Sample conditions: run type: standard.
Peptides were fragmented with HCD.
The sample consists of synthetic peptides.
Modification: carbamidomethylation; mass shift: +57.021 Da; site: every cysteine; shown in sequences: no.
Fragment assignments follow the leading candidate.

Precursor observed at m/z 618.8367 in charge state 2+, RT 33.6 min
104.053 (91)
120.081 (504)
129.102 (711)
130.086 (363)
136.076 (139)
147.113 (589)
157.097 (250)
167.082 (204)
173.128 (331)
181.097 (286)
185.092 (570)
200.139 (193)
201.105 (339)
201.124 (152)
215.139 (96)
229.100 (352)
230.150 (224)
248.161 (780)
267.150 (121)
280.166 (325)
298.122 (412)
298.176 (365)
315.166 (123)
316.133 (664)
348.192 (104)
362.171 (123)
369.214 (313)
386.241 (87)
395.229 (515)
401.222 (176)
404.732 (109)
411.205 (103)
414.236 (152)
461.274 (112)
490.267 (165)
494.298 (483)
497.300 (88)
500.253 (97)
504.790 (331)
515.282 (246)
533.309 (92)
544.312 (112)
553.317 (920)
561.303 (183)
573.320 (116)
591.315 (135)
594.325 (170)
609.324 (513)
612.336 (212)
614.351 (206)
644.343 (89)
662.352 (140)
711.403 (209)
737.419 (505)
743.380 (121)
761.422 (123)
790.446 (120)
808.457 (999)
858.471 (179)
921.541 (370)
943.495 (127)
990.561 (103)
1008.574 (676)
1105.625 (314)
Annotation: 147.113 is y1, 248.161 is y2, 395.229 is y3, 494.298 is y4, 609.324 is y5, 737.419 is y6, 369.214 is y6^2, 808.457 is y7, 404.732 is y7^2, 921.541 is y8, 461.274 is y8^2, 1008.574 is y9, 504.790 is y9^2, 1105.625 is y10, 553.317 is y10^2, 229.100 is b2, 316.133 is b3, 500.253 is b5, 743.380 is b7, 129.102 is y1-H2O, 130.086 is y1-NH3, 230.150 is y2-H2O, 591.315 is y5-H2O, 790.446 is y7-H2O, 990.561 is y9-H2O, 544.312 is y10-H2O^2, 298.122 is b3-H2O, 411.205 is b4-H2O, 201.105 is a2, 157.097 is int PS-CO, 167.082 is int PS-H2O, 173.128 is int SI-CO, 185.092 is int PS, 200.139 is int AK, 201.124 is int SI, 280.166 is int PSI-H2O, 298.176 is int PSI, 315.166 is int AKD, 348.192 is int VFT, 362.171 is int DVF, 414.236 is int AKDV, 490.267 is int KDVF, 612.336 is int PSIAKD, 104.053 is Imm-M, 120.081 is Imm-F
Putative peptide: MPSIAKDVFTK (99%)
Modifications: none; Molecular formula: C56H93N13O16S; Theoretical neutral mass: 1235.6584 Da; Precursor mass error: +0.4 ppm; Share of listed intensity explained: 84%; Backbone bonds with an ion: 10 of 10; Order not fixed by the main ion series: none